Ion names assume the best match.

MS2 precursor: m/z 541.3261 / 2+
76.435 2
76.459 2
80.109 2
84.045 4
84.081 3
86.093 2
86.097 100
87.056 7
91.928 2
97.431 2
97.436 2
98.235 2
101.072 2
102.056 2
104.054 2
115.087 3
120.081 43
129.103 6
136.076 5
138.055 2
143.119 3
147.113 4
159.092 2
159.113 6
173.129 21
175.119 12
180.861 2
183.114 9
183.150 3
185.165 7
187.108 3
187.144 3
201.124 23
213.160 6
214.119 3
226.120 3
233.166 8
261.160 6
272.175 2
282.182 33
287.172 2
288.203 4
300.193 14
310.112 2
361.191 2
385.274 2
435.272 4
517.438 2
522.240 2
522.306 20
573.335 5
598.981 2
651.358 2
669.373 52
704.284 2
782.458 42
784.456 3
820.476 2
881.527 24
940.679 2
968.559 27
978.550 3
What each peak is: 175.12 [y1 +R], 288.20 [y2 +L], 435.27 [y3 +F], 522.31 [y4 +S], 669.37 [y5 +F], 782.46 [y6 +L], 881.53 [y7 +V], 968.56 [y8 +S], 201.12 [b2 +IS], 300.19 [b3 +V], 651.36 [y5-H2O], 183.11 [b2-H2O], 282.18 [b3-H2O], 173.13 [a2], 159.11 [internal-SV-CO], 185.17 [internal-VL-CO], 187.11 [internal-SV], 213.16 [internal-VL], 233.17 [internal-LF-CO], 261.16 [internal-LF], 86.10 [Imm-L/I], 120.08 [Imm-F]
Peptide candidates:
1. ISVLFSFLR [secure, 99%]
Chemical formula: C53H84N12O12
Monoisotopic mass: 1080.6332 Da
Precursor mass error: +4.1 ppm
Matched intensity: 81%
Bond coverage: 8 of 8
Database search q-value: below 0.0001
Source protein: Probable ATP-dependent RNA helicase DDX10 (Ddx10, Q80Y44)
Protein's organism: Mus musculus
Observed mass: 1080.638 Da

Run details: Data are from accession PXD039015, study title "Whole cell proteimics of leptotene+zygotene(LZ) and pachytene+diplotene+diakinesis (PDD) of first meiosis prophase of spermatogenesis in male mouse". Organism: Mus musculus. Digestion of the proteins employed trypsin. Fragmentation: HCD; instrument: Q Exactive Plus.